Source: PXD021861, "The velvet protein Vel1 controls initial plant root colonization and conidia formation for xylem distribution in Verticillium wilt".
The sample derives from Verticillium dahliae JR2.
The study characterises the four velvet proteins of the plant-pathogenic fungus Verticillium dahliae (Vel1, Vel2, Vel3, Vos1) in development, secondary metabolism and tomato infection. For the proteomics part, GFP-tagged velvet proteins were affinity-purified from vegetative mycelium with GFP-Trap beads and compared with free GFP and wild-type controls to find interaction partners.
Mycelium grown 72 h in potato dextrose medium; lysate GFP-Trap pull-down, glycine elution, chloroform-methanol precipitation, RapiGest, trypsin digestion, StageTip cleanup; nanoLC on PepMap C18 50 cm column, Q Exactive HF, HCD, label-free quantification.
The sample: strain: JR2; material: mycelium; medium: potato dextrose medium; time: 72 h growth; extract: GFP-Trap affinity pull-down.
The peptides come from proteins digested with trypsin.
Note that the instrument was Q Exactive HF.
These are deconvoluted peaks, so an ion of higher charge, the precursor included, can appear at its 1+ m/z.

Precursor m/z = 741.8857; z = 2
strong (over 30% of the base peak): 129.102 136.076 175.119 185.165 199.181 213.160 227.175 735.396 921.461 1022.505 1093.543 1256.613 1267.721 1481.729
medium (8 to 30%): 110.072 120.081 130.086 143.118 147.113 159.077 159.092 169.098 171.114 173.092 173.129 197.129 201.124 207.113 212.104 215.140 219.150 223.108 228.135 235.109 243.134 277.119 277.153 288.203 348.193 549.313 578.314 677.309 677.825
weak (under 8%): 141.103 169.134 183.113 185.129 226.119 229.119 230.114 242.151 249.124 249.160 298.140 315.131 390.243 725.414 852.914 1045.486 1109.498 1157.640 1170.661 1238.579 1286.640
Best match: LLYATGEWNFIR
Reliability: strong, 90%
Precursor error: -6.6 ppm | Share of listed intensity explained: 56% | Bonds covered: 8 of 11 | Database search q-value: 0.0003
Assignments: 175.119: y1+; 288.203: y2+; 549.313: y4+; 735.396: y5+; 921.461: y7+; 1022.505: y8+; 1093.543: y9+; 1256.613: y10+; 227.175: b2+; 390.243: b3+; 199.181: a2+; 159.077: int. TG; 173.092: int. AT; 207.113: int. YA-CO; 212.104: int. ATG-H2O; 230.114: int. ATG; 235.109: int. YA; 249.160: int. LY-CO; 277.153: int. LY; 348.193: int. LYA; 120.081: imm F; 136.076: imm Y; 159.092: imm W